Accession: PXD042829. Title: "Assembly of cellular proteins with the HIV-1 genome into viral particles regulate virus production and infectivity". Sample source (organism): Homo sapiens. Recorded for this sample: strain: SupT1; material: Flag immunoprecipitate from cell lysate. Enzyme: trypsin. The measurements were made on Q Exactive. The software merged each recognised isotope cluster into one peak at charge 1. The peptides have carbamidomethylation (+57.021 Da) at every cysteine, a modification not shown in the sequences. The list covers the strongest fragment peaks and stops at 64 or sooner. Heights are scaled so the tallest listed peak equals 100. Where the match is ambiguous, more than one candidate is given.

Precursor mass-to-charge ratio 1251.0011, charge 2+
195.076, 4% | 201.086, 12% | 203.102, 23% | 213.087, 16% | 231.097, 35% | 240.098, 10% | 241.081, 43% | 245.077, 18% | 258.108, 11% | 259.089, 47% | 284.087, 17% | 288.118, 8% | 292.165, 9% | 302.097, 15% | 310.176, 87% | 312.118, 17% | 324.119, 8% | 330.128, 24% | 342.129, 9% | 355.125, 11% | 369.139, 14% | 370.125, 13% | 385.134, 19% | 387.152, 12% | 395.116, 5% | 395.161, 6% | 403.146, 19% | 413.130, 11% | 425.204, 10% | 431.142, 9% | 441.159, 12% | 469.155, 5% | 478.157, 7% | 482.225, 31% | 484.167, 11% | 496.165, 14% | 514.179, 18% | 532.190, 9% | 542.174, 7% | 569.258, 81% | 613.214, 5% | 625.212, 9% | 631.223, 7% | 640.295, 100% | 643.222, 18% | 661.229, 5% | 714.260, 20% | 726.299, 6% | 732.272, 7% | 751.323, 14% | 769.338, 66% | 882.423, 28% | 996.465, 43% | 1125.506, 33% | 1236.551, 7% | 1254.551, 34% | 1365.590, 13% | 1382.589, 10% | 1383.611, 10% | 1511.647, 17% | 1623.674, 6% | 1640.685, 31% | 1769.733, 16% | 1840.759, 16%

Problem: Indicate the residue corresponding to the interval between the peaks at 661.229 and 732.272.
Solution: A gap of 71.043 fits alanine (A), residue mass 71.037.

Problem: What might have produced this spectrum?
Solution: TEGDEEAEEEQEENLEASGDYK
Assignment confidence: near certain
Other possibilities: none close

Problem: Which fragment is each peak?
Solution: y2 310.176 | y3 425.204 | y4 482.225 | y5 569.258 | y6 640.295 | y7 769.338 | y8 882.423 | y9 996.465 | y10 1125.506 | y11 1254.551 | y12 1382.589 | y13 1511.647 | y14 1640.685 | y15 1769.733 | y16 1840.759 | b2 231.097 | b3 288.118 | b4 403.146 | b5 532.190 | b6 661.229 | b7 732.272 | y2-H2O 292.165 | y7-H2O 751.323 | y11-H2O 1236.551 | y12-NH3 1365.590 | y14-NH3 1623.674 | b2-H2O 213.087 | b4-H2O 385.134 | b5-H2O 514.179 | b6-H2O 643.222 | b7-H2O 714.260 | a2 203.102 | int EA 201.086 | int EQ-H2O 240.098 | int DE 245.077 | int EQ 258.108 | int EGD-H2O 284.087 | int EGD 302.097 | int EEA-H2O 312.118 | int EEA 330.128 | int EEQ-H2O 369.139 | int EEQ 387.152 | int EGDE 431.142

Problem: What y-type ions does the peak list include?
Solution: y2, y3, y4, y5, y6, y7, y8, y9, y10, y11, y12, y13, y14, y15 and y16.